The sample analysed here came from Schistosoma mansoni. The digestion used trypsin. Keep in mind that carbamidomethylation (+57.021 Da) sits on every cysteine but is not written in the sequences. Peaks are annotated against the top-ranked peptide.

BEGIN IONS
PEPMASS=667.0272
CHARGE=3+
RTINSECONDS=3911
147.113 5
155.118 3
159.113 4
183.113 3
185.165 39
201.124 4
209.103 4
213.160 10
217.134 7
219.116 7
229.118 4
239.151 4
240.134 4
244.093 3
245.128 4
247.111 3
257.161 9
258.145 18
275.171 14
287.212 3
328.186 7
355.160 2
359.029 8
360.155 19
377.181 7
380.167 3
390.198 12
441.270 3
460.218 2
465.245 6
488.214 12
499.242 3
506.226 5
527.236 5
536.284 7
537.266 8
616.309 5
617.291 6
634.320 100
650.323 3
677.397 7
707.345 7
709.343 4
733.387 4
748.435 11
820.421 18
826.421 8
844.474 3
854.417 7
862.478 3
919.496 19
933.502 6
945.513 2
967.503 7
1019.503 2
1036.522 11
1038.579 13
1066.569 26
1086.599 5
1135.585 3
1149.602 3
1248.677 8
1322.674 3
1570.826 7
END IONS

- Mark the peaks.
  y5 = 634.320, a2 = 185.165, b10 = 1066.569, internal PFD = 360.155, b9 = 919.496, y2-NH3 = 258.145, y7 = 820.421, y2 = 275.171, a10 = 1038.579, y3 = 390.198, internal PFDQ = 488.214, b7 = 748.435, b2 = 213.160, y2-H2O = 257.161, b12-H2O = 1248.677, y4 = 537.266, b6 = 677.397, b3 = 328.186, internal PF-CO = 217.134, y5-NH3 = 617.291, y8 = 933.502, internal DLVH = 465.245, y1 = 147.113, y5-H2O = 616.309, internal HA = 209.103, internal PF = 245.128, y6 = 733.387, internal IS = 201.124, internal ID = 229.118, b4 = 441.270, b8 = 862.478, internal DQ = 244.093, b8-H2O = 844.474, internal HANG = 380.167, y12 = 1322.674, internal IS-H2O = 183.113

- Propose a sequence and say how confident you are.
  1. VIDLVHANGFISVPFDQK | firm

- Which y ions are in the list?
  y1, y2, y3, y4, y5, y6, y7, y8 and y12.

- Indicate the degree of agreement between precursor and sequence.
  That is an error of +1.2 ppm, since the calculated m/z is 667.0264.

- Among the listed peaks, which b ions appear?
  b2, b3, b4, b6, b7, b8, b9 and b10.

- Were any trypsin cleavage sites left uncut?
  Missed cleavages: none.